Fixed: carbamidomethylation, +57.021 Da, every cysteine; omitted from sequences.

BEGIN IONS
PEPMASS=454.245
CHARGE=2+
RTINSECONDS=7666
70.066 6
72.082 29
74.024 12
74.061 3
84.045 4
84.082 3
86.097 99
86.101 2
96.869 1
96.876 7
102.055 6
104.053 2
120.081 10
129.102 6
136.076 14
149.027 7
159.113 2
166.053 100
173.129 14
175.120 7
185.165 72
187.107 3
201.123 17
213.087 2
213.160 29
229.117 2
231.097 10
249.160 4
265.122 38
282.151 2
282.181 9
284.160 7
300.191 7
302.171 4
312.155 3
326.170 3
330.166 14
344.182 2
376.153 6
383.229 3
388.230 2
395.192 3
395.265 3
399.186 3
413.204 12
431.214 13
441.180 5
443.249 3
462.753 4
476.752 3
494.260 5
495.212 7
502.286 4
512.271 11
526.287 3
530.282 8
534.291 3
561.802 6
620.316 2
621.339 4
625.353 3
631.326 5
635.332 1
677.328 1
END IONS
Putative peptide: IVSITEVM[+15.9949]
Confidence: 99%
PTMs: oxidation on M8
Calculated mass: 906.4732 Da
Share of listed intensity explained: 74%
Bond coverage: 5 of 7
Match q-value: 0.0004
Measured neutral mass: 906.475 Da
Order not fixed by the main ion series: I1-V2, T5-E6
What each peak is: 166.053 y(1) | 86.097 Imm-L/I | 185.165 a(2) | 265.122 y(2) | 213.160 b(2) | 72.082 Imm-V | 201.123 y(2)-64 | 330.166 y(3)-64 | 431.214 y(4)-64 | 231.097 int TE | 282.181 b(3)-18 | 284.160 int SIT-18 | 495.212 y(4) | 300.191 b(3) | 102.055 Imm-E | 376.153 y(3)-18 | 631.326 y(6)-64 | 302.171 int SIT | 84.045 Imm-E-18 | 326.170 int ITE-18 | 74.061 Imm-T | 625.353 b(6)-18 | 443.249 int ITEV | 395.265 b(4)-18 | 187.107 int VS | 104.053 Imm-M | 213.087 int TE-18 | 159.113 int VS-28 | 344.182 int ITE | 229.117 int EV

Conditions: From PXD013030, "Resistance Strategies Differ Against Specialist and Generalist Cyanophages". Proteins were digested with trypsin. Acquisition: HCD on Q Exactive.